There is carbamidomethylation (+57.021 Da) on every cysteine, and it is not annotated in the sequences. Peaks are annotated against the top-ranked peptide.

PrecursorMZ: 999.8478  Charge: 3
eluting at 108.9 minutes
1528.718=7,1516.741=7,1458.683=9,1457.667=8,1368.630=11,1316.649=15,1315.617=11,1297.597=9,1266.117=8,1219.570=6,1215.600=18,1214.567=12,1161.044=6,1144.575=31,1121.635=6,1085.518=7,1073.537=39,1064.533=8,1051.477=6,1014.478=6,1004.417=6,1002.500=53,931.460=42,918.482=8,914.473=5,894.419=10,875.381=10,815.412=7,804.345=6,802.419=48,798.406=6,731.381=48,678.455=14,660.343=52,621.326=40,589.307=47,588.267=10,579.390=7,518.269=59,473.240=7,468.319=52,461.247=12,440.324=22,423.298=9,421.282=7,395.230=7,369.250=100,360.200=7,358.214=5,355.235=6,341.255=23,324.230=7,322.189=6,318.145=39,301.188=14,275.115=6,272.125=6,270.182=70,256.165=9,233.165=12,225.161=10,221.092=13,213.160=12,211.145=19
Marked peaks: 369.250 = b4, 270.182 = b3, 518.269 = y5, 1002.500 = y11, 660.343 = y7, 468.319 = b5, 802.419 = y9, 731.381 = y8, 589.307 = y6, 931.460 = y10, 1073.537 = y12, 1144.575 = y13, 341.255 = a4, 440.324 = a5, 211.145 = internal PL, 1215.600 = y14, 1316.649 = y15, 678.455 = b7, 213.160 = internal VL, 461.247 = y4, 588.267 = internal PIFDD, 421.282 = internal PLPI, 360.200 = y3, 1516.741 = y17, 473.240 = internal PIFD, 324.230 = internal LPI, 272.125 = internal AAE, 358.214 = internal PIF
ID: GVLVVPLPIFDDSEAETAAAAEAAAAGTANR
Est. probability: 0.99
Other contenders: -
Calculated mass: 2996.5091 Da; Error: +4.2 ppm; Bonds covered: 18 of 30; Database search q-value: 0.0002; Source protein: Uncharacterized protein (CHLRE_06g266900v5, A0A2K3DN15); Organism: Chlamydomonas reinhardtii; Precursor neutral mass: 2996.522 Da

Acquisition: Organism(s): Chlamydomonas reinhardtii. Enzyme: trypsin. MS instrument: Orbitrap Exploris 480.